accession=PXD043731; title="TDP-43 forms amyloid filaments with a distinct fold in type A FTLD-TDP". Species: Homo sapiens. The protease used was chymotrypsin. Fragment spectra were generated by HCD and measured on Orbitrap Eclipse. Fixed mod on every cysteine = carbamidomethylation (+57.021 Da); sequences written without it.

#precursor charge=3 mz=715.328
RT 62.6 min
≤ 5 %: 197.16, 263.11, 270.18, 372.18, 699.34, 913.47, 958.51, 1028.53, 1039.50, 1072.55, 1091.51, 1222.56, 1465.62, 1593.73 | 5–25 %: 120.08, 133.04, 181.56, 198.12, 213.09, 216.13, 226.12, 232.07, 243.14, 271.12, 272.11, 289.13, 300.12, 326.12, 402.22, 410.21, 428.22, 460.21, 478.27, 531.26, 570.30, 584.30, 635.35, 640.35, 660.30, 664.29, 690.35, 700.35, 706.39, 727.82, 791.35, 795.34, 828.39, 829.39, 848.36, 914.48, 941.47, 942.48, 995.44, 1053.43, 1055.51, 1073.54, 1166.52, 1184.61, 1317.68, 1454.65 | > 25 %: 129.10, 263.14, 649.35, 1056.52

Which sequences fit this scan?
CKLEEMGFKDTDPDSKPF
Confidence in the match: almost certain, 99%

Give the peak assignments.
120.08 -> immonium F, 133.04 -> a1, 263.14 -> y2, 271.12 -> b2-H2O, 272.11 -> b2-NH3, 289.13 -> b2, 300.12 -> int. PDS, 372.18 -> int. LEE, 402.22 -> b3, 428.22 -> int. PDSK, 460.21 -> int. KDTD, 478.27 -> y4, 531.26 -> b4, 660.30 -> b5, 690.35 -> y6, 727.82 -> b12++, 791.35 -> b6, 848.36 -> b7, 995.44 -> b8, 1454.65 -> b12

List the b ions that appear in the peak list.
b2, b3, b4, b5, b6, b7, b8 and b12.